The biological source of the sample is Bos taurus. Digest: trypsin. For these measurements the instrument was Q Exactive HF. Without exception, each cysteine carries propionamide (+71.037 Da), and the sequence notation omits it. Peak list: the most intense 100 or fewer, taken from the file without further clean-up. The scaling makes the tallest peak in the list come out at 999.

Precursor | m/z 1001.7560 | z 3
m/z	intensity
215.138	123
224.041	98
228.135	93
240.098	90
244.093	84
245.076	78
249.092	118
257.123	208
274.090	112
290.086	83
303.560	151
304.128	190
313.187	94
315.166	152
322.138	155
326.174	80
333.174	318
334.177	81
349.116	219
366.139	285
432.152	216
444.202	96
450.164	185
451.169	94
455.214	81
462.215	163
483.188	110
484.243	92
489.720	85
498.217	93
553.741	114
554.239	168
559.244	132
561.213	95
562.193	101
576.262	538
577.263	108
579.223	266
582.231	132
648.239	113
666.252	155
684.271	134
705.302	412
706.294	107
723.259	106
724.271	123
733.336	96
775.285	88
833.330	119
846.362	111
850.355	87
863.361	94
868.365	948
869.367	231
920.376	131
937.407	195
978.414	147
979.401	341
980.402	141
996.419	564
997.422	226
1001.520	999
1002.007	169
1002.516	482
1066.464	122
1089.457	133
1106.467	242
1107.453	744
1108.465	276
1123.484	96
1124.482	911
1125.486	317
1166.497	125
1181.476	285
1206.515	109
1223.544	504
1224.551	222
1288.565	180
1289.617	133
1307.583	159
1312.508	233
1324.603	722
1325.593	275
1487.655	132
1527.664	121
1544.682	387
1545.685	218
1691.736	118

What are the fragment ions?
{"333.174": "y3 +EGK", "462.215": "y4 +E", "576.262": "y5 +N", "705.302": "y6 +E", "868.365": "y7 +Y", "996.419": "y8 +Q", "1124.482": "y9 +Q", "1223.544": "y10 +V", "1324.603": "y11 +T", "1487.655": "y12 +Y", "1544.682": "y13 +G", "1691.736": "y14 +F", "846.362": "y14(2+)", "349.116": "b3 +NSM[Oxidation]", "450.164": "b4 +T", "684.271": "b6 +FS", "937.407": "b9 +GPV", "1066.464": "b10 +E", "1181.476": "b11 +D", "1312.508": "b12 +M", "315.166": "y3-18", "444.202": "y4-18", "559.244": "y5-17", "850.355": "y7-18", "978.414": "y8-18", "979.401": "y8-17", "489.720": "y8-18(2+)", "1106.467": "y9-18", "1107.453": "y9-17", "553.741": "y9-18(2+)", "554.239": "y9-17(2+)", "1206.515": "y10-17", "1307.583": "y11-17", "1527.664": "y13-17", "1123.484": "y19-17(2+)", "432.152": "b4-18", "579.223": "b5-18", "666.252": "b6-18", "724.271": "b7-17", "920.376": "b9-17", "228.135": "int. VQ", "244.093": "int. EN", "245.076": "int. ED", "257.123": "int. QQ", "304.128": "int. GYT-18", "322.138": "int. GYT", "483.188": "int. SM[Oxidation]TF", "334.177": "y3 M+1", "451.169": "b4 M+1", "577.263": "y5 M+1", "869.367": "y7 M+1", "980.402": "y8-17 M+1", "997.422": "y8 M+1", "1108.465": "y9-17 M+1", "1125.486": "y9 M+1", "1224.551": "y10 M+1", "1545.685": "y13 M+1"}

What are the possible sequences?
NSM[Oxidation]TFSGPVEDMFGYTVQQYENEEGK
P(correct): 0.99

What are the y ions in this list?
y3, y4, y5, y6, y7, y8, y9, y10, y11, y12, y13 and y14.